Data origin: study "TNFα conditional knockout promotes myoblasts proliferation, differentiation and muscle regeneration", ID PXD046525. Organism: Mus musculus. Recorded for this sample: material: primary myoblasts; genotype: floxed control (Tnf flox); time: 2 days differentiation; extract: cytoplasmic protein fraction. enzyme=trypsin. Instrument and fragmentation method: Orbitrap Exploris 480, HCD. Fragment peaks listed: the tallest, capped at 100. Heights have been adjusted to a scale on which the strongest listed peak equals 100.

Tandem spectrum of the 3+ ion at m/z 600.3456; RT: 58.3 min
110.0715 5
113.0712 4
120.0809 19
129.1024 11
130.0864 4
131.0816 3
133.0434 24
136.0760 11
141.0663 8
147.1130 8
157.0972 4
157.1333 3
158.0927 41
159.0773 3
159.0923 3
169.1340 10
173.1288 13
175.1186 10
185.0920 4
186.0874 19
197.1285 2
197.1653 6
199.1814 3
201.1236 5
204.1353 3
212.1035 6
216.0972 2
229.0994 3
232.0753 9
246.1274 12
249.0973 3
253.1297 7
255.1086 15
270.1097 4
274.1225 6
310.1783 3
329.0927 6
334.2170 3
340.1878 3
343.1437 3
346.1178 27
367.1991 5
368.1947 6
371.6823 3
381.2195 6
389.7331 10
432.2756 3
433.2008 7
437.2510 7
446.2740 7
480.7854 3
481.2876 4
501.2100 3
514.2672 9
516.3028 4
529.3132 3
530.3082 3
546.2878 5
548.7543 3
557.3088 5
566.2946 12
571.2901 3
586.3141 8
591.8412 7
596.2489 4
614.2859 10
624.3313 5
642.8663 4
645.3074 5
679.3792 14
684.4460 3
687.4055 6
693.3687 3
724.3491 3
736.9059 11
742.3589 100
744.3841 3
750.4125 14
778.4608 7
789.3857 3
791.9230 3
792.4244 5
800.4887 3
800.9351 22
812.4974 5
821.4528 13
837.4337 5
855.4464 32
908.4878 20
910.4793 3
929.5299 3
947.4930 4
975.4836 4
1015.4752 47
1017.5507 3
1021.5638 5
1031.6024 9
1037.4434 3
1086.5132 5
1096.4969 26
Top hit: KIHTGLQLSAALEYVR 99%
Error: +2.7 ppm; Matched intensity: 24%; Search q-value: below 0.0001; Species: Mus musculus; Observed mass: 1798.015 Da; Residues the ladder does not order: K1-Q7, Y14-V15
Peak identities:
ion	m/z
y1-NH3	158.09
y8	908.49
y5	679.38
y6	750.41
y7	821.45
y4	566.29
immonium Y	136.08
b7(2+)	389.73
y1	175.12
b10-H2O	1031.60
b8(2+)	446.27
b7	778.46
y3	437.25
b7-NH3(2+)	381.22
immonium H	110.07
y9	1021.56
y6-NH3(2+)	367.20
b10-H2O(2+)	516.30
b9-H2O(2+) M+1	481.29
b9-H2O(2+)	480.79
y5(2+)	340.19